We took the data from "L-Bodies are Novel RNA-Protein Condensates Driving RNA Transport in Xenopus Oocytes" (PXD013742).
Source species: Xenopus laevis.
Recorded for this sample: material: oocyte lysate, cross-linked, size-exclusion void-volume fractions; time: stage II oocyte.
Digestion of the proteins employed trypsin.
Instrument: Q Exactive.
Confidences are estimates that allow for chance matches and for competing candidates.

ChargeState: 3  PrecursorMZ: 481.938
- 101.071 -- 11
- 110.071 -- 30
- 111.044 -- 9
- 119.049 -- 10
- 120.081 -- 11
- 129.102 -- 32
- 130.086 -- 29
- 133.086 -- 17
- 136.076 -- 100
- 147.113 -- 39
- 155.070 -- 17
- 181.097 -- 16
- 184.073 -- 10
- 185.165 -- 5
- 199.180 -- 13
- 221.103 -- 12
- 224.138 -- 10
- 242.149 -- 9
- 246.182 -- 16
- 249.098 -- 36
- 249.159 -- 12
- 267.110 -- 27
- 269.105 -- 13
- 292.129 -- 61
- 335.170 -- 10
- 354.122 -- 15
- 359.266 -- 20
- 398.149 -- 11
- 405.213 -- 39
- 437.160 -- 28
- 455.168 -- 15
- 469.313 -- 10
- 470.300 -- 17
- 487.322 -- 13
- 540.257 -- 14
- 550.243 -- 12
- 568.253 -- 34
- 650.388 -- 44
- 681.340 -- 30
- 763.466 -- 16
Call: EHMGLLLYQLVK
Probability correct: 99%
Modified residues: none
Monoisotopic mass: 1442.7956 Da
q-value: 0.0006
Stretches of unproven order: E1-H2
Peak identities: imm Q 101.071, imm H 110.071, y1-18 129.102, y1-17 130.086, imm Y 136.076, y1 147.113, internal QL 242.149, y2 246.182, b2-18 249.098, b2 267.110, internal HM 269.105, internal YQ 292.129, y3 359.266, b3 398.149, internal LYQ 405.213, b4-18 437.160, b4 455.168, y4-18 469.313, y4-17 470.300, y4 487.322, a5 540.257, b5-18 550.243, b5 568.253, y5 650.388, b6 681.340, y6 763.466